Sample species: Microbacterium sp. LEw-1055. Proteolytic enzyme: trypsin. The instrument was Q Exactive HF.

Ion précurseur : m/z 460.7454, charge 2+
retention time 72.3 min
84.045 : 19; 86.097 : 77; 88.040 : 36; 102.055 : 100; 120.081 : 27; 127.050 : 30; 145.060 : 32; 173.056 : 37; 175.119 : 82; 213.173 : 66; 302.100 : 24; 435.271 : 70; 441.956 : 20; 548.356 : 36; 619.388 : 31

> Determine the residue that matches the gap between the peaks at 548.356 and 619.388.
For a gap of 71.032, the match is alanine (A), with residue mass 71.037.

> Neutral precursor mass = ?
A neutral mass of 919.476 Da follows from (m/z − 1.00728) × 2.

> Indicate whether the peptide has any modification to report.
None to report.

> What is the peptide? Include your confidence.
1) DGEALFLR, 0.99

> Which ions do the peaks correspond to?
{"102.055": "imm(E)", "175.119": "y1", "86.097": "imm(L/I)", "435.271": "y3", "173.056": "b2", "88.040": "a1", "548.356": "y4", "145.060": "a2", "619.388": "y5", "120.081": "imm(F)", "302.100": "b3", "84.045": "imm(E-H2O)"}